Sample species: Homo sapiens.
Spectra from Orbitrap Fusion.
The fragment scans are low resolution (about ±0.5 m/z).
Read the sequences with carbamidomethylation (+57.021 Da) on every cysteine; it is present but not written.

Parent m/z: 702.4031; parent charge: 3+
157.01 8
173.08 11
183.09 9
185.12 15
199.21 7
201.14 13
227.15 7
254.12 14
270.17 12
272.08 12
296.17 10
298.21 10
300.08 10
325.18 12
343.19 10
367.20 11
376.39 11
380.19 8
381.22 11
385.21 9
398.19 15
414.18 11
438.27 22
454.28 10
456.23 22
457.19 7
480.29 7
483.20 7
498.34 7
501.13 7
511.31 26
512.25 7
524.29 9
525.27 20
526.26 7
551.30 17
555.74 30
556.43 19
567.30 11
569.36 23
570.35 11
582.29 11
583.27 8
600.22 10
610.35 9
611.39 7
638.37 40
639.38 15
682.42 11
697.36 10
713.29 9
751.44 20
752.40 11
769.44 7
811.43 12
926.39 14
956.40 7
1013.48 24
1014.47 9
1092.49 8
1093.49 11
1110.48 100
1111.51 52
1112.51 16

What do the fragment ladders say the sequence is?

Precursor at m/z 702.4031 and 3+, hence neutral mass 2104.187 Da.

Stepping through the y ions from the C-terminus, beginning from water plus a proton (19.018):
y2 270.17: +251.15 = tentatively H + N, order unknown
y3 398.19: +128.02 = K/Q
y4 511.31: +113.12 = L/I
y5 610.35: +99.04 = V
y6 697.36: +87.01 = S
y7 811.43: +114.07 = N
y8 926.39: +114.96 = D
y9 1013.48: +87.09 = S
y10 1110.48: +97.00 = P
MH+ - last y ion: 994.71 = a gap, not read here

b series, read from the N-terminus, starting from a proton (1.007):
b2 201.14: +200.13 = tentatively A + E, or L/I + S, or T + V, order unknown
b3 272.08: +70.94 = A
b4 385.21: +113.13 = L/I
b5 456.23: +71.02 = A
b6 569.36: +113.13 = L/I
b7 682.42: +113.06 = L/I
b8 769.44: +87.02 = S

The complement of y 1110.48 lies 226.28 from b 769.44: tentatively E + P, or L/I + L/I, order unknown

Combined: {200.13}ALALLS{226.28}PSDNSVL(K/Q){251.15}. These steps give only the mass of each gap. Any L could be I.

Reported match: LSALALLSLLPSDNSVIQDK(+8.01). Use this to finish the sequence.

LS weighs 200.116, for the gap of 200.13.
LL weighs 226.168, for the gap of 226.28.
DK(+8.01) weighs 251.136, for the gap of 251.15.
The whole peptide comes to 2104.187 Da, against 2104.187 measured.

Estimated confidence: 99%
Fragment annotation:
1110.48	y10
1111.51	y10+i
555.74	y10²⁺
511.31	y4
1013.48	y9
569.36	b6
456.23	b5
438.27	b5-H2O
751.44	b8-H2O
551.30	b6-H2O
398.19	y3
254.12	b3-H2O
926.39	y8
201.14	b2
811.43	y7
272.08	b3
270.17	y2
1093.49	y10-NH3
752.40	b8-H2O+i
381.22	y3-NH3
173.08	a2
570.35	b6+i
682.42	b7
367.20	b4-H2O
697.36	y6
1014.47	y9+i
183.09	b2-H2O
610.35	y5
385.21	b4
380.19	y3-H2O
498.34	b10²⁺
769.44	b8
457.19	b5+i
512.25	y4+i